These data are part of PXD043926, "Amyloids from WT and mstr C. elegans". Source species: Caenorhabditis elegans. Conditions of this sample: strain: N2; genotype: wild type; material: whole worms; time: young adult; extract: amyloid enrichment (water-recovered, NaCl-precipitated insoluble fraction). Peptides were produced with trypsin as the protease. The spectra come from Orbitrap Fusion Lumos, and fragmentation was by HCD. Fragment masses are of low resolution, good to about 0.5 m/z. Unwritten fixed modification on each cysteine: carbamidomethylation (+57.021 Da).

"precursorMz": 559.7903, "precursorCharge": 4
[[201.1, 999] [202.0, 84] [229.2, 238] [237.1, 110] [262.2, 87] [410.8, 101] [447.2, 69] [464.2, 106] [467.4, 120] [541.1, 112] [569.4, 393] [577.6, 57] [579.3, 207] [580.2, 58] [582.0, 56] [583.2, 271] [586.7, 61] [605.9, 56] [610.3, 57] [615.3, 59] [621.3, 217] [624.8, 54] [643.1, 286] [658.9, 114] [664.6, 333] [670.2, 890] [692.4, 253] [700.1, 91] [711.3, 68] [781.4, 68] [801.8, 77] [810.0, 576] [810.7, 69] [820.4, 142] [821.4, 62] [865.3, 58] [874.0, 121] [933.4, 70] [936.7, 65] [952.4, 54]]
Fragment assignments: a(2) = 201.1 | b(2) = 229.2 | y(7)(2+) or b(7)-H2O(2+) = 410.8 | y(4)-NH3 = 447.2 | y(4) = 464.2 | y(8)(2+) = 467.4 | y(9)(2+) or b(9)-H2O(2+) = 541.1 | y(10)(2+) = 569.4 | y(5) = 579.3 | y(5)+i = 580.2 | y(15)(3+) = 583.2 | y(11)(2+) = 643.1 | y(17)(3+) = 670.2 | y(6) = 692.4 | y(12)(2+) or b(12)-H2O(2+) = 700.1 | y(13)(2+) = 781.4 | y(14)(2+) = 810.0 | y(7) = 820.4 | y(15)(2+) = 874.0 | y(8) = 933.4 | b(8) = 952.4
Sequence: DLFNKGYNFGFLKIDSTTR
How sure: 99%
PTMs: none
Precursor error: -0.1 ppm
Matched intensity: 75%
Backbone bonds with an ion: 11 of 18
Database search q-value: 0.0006
Observed mass: 2235.132 Da